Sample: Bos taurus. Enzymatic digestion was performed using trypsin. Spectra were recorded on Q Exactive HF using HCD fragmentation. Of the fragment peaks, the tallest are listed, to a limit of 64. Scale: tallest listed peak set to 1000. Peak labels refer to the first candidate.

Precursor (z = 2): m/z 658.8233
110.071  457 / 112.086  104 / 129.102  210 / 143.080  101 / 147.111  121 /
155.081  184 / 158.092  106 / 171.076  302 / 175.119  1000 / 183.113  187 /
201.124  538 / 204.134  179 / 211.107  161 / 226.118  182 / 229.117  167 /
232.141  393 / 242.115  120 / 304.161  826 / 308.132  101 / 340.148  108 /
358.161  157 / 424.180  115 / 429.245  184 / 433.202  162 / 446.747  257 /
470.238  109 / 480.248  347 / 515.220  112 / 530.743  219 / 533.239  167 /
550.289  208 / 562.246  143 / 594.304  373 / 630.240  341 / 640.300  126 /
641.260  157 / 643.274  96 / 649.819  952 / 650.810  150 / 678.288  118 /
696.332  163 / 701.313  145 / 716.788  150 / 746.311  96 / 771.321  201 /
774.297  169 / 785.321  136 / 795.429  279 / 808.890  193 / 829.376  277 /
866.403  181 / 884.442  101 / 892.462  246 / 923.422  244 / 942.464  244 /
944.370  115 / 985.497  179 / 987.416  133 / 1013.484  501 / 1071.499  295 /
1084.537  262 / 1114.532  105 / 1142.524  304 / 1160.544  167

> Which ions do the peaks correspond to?
112.086 R-17 immonium | 158.092 y1-17 | 175.119 y1 | 201.124 a2 | 211.107 b2-18 | 229.117 b2 | 304.161 y2 | 340.148 b3-18 | 358.161 b3 | 433.202 y3 | 480.248 y7^2 | 562.246 y4 | 594.304 y9^2 | 649.819 parent-18^2 | 701.313 y5-17 | 829.376 y6-17 | 884.442 b7 | 942.464 y7-17 | 985.497 a8 | 1013.484 b8 | 1071.499 y8-17 | 1114.532 a9 | 1142.524 b9

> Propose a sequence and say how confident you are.
* EVELQREEER (99%)

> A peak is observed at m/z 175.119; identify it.
The peak at m/z 175.119 is y1: the last residue (R), charge 1+.